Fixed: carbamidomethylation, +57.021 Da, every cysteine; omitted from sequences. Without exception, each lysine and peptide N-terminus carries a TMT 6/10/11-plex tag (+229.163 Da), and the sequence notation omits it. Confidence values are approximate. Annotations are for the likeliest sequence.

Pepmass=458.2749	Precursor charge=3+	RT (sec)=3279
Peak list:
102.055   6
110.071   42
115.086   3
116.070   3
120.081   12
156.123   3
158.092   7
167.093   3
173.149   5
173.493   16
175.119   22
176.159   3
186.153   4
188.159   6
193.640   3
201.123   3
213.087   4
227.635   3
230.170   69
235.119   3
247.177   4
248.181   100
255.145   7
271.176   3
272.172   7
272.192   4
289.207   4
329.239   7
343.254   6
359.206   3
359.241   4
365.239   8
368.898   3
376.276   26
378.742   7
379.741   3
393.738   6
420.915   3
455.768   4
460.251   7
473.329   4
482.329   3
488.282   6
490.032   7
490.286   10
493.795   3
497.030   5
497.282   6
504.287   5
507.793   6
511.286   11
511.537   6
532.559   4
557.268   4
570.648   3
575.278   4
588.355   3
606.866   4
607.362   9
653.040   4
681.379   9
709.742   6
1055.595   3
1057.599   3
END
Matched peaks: E immonium = 102.055 | y1-NH3 = 158.092 | y1 = 175.119 | b1²⁺ = 193.640 | intact tag = 230.170 | y2-NH3 = 271.176 | y3 = 359.241 | b5²⁺ = 393.738 | b2-NH3 = 482.329 | y4 = 488.282 | b7²⁺ = 507.793
Candidate peptides:
1) RLASEVEALR | 0.90
Mass error: -0.6 ppm
Share of listed intensity explained: 24%
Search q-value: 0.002
Neutral mass: 1371.803 Da
Residues whose order the peaks leave open: L2-E5, A8-L9

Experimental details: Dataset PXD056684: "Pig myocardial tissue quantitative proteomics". Species: Sus scrofa domesticus. Sample details: strain: Large White; material: myocardial tissue. Proteins were proteolysed with trypsin. MS2 spectra: HCD, acquired on Orbitrap Fusion.